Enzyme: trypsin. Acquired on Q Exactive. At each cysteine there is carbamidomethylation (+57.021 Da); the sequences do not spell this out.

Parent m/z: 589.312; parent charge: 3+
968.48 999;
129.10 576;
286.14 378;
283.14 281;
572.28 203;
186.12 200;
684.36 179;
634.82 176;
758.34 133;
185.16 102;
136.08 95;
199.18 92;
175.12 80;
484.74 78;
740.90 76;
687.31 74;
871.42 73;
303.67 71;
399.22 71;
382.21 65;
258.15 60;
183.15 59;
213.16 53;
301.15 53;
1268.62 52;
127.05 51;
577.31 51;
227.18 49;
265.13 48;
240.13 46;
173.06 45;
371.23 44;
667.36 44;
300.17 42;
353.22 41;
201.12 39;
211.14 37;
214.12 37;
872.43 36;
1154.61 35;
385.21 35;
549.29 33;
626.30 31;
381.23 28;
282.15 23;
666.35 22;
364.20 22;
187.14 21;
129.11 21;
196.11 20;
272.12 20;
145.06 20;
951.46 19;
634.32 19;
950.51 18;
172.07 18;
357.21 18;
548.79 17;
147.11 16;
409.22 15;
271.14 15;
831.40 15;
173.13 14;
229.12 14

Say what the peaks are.
ion	m/z
y1 +R	175.12
y3 +FS	409.22
y4 +Y	572.28
y5 +D	687.31
y6 +A	758.34
y7 +I	871.42
y8 +P	968.48
y8^2	484.74
y9^2 +K	548.79
y10^2 +G	577.31
y11 +N[+0.9840]	1268.62
y11^2	634.82
y12^2 +V	684.36
y13^2 +I	740.90
b2 +GD	173.06
b3 +I	286.14
b4 +I	399.22
y3-H2O^2	196.11
y8-NH3	951.46
y11-NH3^2	626.30
a2	145.06
a3	258.15
a4	371.23
internal PI-CO	183.15
internal IV-CO	185.16
internal GK	186.12
internal II-CO	199.18
internal DI-CO	201.12
internal PI	211.14
internal IV	213.16
internal II	227.18
internal DI	229.12
internal VN[+0.9840]G	272.12
internal N[+0.9840]GK	301.15
internal IVN[+0.9840]G	385.21
imm(R)	129.11
imm(Y)	136.08

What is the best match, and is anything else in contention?
GDIIVN[+0.9840]GKPIADYFSR
Conf.: high

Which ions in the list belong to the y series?
y1, y3, y4, y5, y6, y7, y8, y9, y10, y11, y12 and y13.

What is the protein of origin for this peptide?
Small ribosomal subunit protein uS9 (rpsI, A0A081UZZ0, Burkholderia cepacia), residues 26 to 41.

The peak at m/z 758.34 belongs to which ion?
m/z 758.34 is identified as y6, representing the last 6 residues (ADYFSR), charge 1+.